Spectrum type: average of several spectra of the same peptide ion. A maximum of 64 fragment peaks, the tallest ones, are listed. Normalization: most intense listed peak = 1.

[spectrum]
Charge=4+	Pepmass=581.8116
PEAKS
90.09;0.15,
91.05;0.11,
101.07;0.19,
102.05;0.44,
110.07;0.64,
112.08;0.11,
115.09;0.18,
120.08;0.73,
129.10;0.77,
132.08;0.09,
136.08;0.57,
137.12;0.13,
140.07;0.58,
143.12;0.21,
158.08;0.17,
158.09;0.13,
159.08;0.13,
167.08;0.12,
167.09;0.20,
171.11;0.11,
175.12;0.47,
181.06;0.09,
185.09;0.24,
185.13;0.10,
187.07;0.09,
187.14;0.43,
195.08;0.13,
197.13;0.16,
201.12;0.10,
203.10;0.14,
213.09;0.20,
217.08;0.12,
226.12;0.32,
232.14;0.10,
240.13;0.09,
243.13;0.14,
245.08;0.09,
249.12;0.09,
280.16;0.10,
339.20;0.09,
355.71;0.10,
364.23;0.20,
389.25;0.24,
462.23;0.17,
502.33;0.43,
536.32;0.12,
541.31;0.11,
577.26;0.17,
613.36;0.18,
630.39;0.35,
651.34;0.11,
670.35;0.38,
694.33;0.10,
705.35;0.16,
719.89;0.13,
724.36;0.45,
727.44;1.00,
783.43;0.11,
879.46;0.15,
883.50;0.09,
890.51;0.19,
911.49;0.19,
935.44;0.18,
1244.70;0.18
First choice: ETLEDAVKH[Carbamidomethyl]PEKYPQLTIR
Posterior probability: 45%
Alternatives: ETLEDAVKHPEK[Carbamidomethyl]YPQLTIR (confidence 25%); ETLEDAVK[Carbamidomethyl]HPEKYPQLTIR (confidence 5%); ETLEDAVKHPE[Carbamidomethyl]KYPQLTIR (confidence 5%); another sequence or form (confidence 20%)
Source protein: Autonomous glycyl radical cofactor (grcA, P68066)
Location: 81-99
Fragment matches for the first candidate:
mz,ion
101.07,imm. Q
102.05,a(1)
110.07,imm. H
136.08,imm. Y
158.09,y(1)-NH3
175.12,y(1)
203.10,a(2)
213.09,b(2)-H2O
339.20,internal PQL
355.71,y(6)-NH3++
364.23,y(6)++
389.25,y(3)
502.33,y(4)
613.36,y(5)-NH3
630.39,y(5)
719.89,y(11)++
727.44,y(6)
890.51,y(7)
1244.70,y(10)

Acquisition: Sample species: Escherichia coli. Precursors were fragmented using HCD.